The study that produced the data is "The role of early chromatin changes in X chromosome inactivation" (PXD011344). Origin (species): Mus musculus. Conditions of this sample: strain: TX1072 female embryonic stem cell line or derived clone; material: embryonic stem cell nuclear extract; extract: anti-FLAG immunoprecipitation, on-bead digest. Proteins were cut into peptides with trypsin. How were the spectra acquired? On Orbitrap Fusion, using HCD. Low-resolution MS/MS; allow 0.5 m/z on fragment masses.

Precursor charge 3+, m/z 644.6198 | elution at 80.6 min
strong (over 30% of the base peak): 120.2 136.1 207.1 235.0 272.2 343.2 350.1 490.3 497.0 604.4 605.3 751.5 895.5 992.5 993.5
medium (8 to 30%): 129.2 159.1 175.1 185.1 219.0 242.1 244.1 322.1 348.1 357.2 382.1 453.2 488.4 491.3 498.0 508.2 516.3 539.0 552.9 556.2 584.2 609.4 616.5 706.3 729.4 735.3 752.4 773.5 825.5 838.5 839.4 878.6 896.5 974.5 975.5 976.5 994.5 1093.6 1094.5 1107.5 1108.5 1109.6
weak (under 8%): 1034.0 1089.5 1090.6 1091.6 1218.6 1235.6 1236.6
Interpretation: AYDCMLQDPGSFNFAPR
Estimated confidence: confident
Modifications: none
Chemical formula: C85H122N22O26S2
Calculated monoisotopic mass: 1930.8342 Da
Intensity explained: 74%
Bond coverage: 15 of 16
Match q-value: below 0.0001
Protein: Supervillin (Svil, Q8K4L3)
Residues: 1942-1958
Peak labels: y9 (992.5); a2 (207.1); y9 2+ (497.0); y5 (604.4); imm Y (136.1); y9 13C (993.5); y4 (490.3); y8 (895.5); b3 (350.1); y3 (343.2); y2 (272.2); y6 (751.5); b2 (235.0); imm F (120.2); y5 13C (605.3); y7 (838.5); y8 13C (896.5); y10 (1107.5); y4 13C (491.3); y9-NH3 (975.5); y6 13C (752.4); b4 (453.2); y1 (175.1); b5 (584.2); y11-H2O 2+ (609.4); y10 13C (1108.5); y9-H2O (974.5); y9-NH3 13C (976.5); y7 13C (839.4); b7 (825.5); a5 (556.2); a3 (322.1); y10-NH3 (1090.6); y10-H2O (1089.5); y11-NH3 (1218.6); y11 (1235.6)